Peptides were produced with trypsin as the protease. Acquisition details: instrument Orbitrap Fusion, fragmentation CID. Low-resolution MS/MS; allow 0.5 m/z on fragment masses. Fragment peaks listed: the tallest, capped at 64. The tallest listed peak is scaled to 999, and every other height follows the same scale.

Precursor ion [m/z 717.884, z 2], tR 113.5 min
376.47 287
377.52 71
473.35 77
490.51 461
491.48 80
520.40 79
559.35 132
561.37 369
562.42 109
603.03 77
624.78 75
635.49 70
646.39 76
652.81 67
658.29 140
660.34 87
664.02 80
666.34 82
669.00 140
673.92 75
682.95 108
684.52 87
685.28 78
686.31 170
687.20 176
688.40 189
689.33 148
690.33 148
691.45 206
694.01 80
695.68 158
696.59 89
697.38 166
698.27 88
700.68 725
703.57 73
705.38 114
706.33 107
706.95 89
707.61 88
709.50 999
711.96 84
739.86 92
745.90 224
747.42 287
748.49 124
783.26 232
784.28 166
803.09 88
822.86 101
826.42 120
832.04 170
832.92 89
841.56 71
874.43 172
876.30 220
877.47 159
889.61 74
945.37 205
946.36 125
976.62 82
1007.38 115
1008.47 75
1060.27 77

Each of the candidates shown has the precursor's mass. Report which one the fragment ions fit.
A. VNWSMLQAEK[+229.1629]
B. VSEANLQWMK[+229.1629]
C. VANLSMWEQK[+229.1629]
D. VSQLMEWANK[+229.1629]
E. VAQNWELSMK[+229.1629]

It is D, VSQLMEWANK[+229.1629]. Matched b and y ion counts: 1 for A, 2 for B, 1 for C, 11 for D and 3 for E.

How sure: 0.99
Identified fragments: 490.51 = y2; 561.37 = y3; 747.42 = y4; 945.37 = b8; 688.40 = b6; 874.43 = b7; 559.35 = b5; 946.36 = b8 M+1; 748.49 = y4 M+1; 562.42 = y3 M+1; 491.48 = y2 M+1; 473.35 = y2-NH3; 624.78 = y8 2+